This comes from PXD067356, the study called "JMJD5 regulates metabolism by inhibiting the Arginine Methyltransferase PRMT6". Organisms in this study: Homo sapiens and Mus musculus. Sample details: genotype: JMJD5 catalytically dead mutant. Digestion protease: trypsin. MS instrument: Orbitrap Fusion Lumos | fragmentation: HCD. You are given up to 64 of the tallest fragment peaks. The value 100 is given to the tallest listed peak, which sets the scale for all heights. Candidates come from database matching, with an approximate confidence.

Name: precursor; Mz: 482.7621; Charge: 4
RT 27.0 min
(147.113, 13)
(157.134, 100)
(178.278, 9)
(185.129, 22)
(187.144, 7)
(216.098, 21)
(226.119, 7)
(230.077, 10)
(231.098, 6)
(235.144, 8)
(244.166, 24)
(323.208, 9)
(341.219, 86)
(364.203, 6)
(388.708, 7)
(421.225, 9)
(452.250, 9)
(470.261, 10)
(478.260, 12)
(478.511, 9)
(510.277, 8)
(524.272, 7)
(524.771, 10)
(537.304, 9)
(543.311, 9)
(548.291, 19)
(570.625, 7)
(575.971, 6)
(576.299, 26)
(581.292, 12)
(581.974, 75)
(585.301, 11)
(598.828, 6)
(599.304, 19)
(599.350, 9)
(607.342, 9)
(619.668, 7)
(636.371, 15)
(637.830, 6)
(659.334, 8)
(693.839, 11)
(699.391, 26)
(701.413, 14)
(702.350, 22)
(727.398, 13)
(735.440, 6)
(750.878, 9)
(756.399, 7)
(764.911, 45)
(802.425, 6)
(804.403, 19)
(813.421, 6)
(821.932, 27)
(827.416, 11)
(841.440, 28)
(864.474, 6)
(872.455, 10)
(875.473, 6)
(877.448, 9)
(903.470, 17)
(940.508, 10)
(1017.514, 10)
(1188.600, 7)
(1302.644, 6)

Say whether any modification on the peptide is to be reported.
Negative.

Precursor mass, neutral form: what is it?
Mass (neutral) 1927.019 Da, computed as (m/z − 1.00728) × 4.

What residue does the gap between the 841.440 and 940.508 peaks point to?
For a gap of 99.068, the match is valine (V), with residue mass 99.068.

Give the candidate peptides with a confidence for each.
ALTNMSRTLVNKEEPPK - confident

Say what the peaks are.
147.113: y1; 157.134: a2; 185.129: b2; 216.098: int(TN); 244.166: y2; 323.208: y3-H2O; 341.219: y3; 364.203: y6²⁺; 421.225: y7²⁺; 452.250: y4-H2O; 470.261: y4; 478.260: p-H2O⁴⁺; 478.511: p-NH3⁴⁺; 510.277: y13³⁺; 548.291: y14³⁺; 581.292: y5-H2O; 581.974: y15³⁺; 599.304: y5; 619.668: y16³⁺; 699.391: y12²⁺; 727.398: y6; 756.399: y13-NH3²⁺; 764.911: y13²⁺; 813.421: y14-NH3²⁺; 821.932: y14²⁺; 841.440: y7; 872.455: y15²⁺; 940.508: y8